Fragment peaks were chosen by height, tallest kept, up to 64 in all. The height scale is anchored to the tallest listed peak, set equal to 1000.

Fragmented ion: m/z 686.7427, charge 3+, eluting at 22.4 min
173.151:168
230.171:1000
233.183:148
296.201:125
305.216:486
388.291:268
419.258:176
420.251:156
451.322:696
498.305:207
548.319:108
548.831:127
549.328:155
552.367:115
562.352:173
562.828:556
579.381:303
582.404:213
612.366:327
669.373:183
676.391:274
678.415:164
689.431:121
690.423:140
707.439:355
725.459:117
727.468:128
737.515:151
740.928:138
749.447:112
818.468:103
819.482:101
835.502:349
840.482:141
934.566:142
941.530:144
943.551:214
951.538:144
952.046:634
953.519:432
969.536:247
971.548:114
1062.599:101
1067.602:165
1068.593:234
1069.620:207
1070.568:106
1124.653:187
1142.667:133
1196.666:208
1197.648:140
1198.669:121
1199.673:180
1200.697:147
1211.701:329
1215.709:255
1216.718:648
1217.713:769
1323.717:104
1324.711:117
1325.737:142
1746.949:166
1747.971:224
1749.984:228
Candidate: [TMTpro]-K[TMTpro]EEEVQQQK[TMTpro]
P(correct): 0.99
PTMs: a TMTpro tag on the N-terminus, a TMTpro tag on K1 and a TMTpro tag on K9
Precursor error: +6.0 ppm
Explained intensity: 30%
Bonds covered: 7 of 8
From protein: FAS-associated factor 2 (Faf2, Q3TDN2)
Species: Mus musculus
Measured neutral mass: 2057.206 Da
Peaks accounted for:
  451.32 y1+
  562.83 b4++
  305.22 tag ion
  707.44 y3+
  835.50 y4+
  612.37 b5++
  579.38 y2+
  676.39 b6++
  498.31 b3++
  1124.65 b4+
  562.35 y2-NH3+
  737.52 b1+
  934.57 y5+
  690.42 y3-NH3+
  689.43 y3-H2O+
  818.47 y4-NH3+

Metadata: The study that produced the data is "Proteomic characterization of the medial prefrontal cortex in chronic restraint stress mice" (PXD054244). Sample organism: Mus musculus. Sample conditions: material: medial prefrontal cortex. Protease used: trypsin. Tandem mass spectra were obtained on Orbitrap Fusion Lumos.